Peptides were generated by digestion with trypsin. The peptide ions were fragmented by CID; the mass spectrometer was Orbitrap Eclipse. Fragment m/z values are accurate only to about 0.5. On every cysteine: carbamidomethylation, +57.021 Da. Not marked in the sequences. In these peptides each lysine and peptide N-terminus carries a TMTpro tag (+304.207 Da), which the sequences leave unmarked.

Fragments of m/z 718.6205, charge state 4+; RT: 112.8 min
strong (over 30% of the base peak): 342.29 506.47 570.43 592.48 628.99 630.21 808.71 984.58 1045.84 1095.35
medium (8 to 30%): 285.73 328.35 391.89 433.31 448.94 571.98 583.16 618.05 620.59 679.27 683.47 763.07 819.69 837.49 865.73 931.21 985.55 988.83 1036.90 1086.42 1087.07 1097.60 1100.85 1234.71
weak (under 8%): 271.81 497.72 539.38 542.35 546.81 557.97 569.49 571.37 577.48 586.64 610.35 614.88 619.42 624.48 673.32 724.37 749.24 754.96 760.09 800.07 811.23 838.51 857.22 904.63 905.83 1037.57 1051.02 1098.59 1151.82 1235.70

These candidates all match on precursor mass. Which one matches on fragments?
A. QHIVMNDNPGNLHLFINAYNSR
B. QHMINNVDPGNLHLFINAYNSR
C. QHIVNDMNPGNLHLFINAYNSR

Candidate C: QHIVNDMNPGNLHLFINAYNSR. Series b and y, matched ions: 30 for A, 26 for B and 34 for C.

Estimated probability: 0.99
Ion assignments: 539.38 = y4 | 610.35 = y5 | 724.37 = y6 | 837.49 = y7 | 984.58 = y8 | 1097.60 = y9 | 1234.71 = y10 | 618.05 = y10²⁺ | 760.09 = y13²⁺ | 808.71 = y14²⁺ | 865.73 = y15²⁺ | 931.21 = y16²⁺ | 988.83 = y17²⁺ | 1045.84 = y18²⁺ | 1095.35 = y19²⁺ | 1151.82 = y20²⁺ | 433.31 = b1 | 570.43 = b2 | 285.73 = b2²⁺ | 683.47 = b3 | 342.29 = b3²⁺ | 391.89 = b4²⁺ | 448.94 = b5²⁺ | 506.47 = b6²⁺ | 571.98 = b7²⁺ | 628.99 = b8²⁺ | 763.07 = b11²⁺ | 819.69 = b12²⁺ | 592.48 = b13³⁺ | 679.27 = b15³⁺ | 542.35 = a2 | 571.37 = b2 iso1 | 838.51 = y7 iso1 | 985.55 = y8 iso1 | 1098.59 = y9 iso1 | 1235.70 = y10 iso1